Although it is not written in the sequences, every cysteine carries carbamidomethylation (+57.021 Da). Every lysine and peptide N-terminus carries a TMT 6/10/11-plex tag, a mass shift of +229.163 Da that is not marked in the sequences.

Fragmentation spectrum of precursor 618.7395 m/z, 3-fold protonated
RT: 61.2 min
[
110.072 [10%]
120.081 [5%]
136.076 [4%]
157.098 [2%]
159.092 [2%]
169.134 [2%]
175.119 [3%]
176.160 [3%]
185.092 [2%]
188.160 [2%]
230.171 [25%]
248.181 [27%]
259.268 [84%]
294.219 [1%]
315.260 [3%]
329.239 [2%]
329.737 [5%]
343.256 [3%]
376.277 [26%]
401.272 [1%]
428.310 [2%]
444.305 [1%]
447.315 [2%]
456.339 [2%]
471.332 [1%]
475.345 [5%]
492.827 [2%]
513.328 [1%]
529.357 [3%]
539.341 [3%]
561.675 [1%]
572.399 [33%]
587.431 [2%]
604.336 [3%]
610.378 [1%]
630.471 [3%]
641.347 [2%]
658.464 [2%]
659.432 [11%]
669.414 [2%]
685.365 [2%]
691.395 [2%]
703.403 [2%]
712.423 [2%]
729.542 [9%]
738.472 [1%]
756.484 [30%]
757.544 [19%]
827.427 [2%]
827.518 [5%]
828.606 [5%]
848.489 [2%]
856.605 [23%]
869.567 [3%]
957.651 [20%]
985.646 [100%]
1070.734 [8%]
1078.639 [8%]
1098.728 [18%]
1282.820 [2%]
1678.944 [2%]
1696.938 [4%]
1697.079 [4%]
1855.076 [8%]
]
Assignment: KAVVEIPSPVK
P(correct): 99%
Modifications: only the fixed ones
Chemical formula: C78[13C]12H155N16[15N]3O21
Explained intensity: 58%
Protein match: Dihydrolipoyllysine-residue acetyltransferase component of pyruvate dehydrogenase complex (pdhC, P21883)
Position in protein: 43-53
Protein's organism: Bacillus subtilis
Measured neutral mass: 1853.197 Da
Termini: one end was not made by the enzyme
Order not fixed by the main ion series: none
Peaks accounted for:
- 985.646: b5
- 572.399: y3
- 756.484: y5
- 376.277: y1
- 230.171: intact tag
- 856.605: b4
- 957.651: a5
- 1098.728: b6
- 659.432: y4
- 729.542: a3
- 1070.734: a6
- 475.345: y2
- 828.606: a4
- 329.737: b2²⁺
- 630.471: a2
- 869.567: y6
- 185.092: int PS
- 157.098: int PS-CO
- 587.431: b1
- 658.464: b2
- 1282.820: b8
- 738.472: y5-H2O
- 294.219: b1²⁺

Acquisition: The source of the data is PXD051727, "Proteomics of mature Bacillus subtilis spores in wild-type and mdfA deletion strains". organism=Bacillus subtilis PY79. Sample conditions: strain: PY79; material: mature spores; extract: high pH reversed-phase peptide fraction; fraction: 7. The sample was digested using trypsin. Measured on Orbitrap Fusion.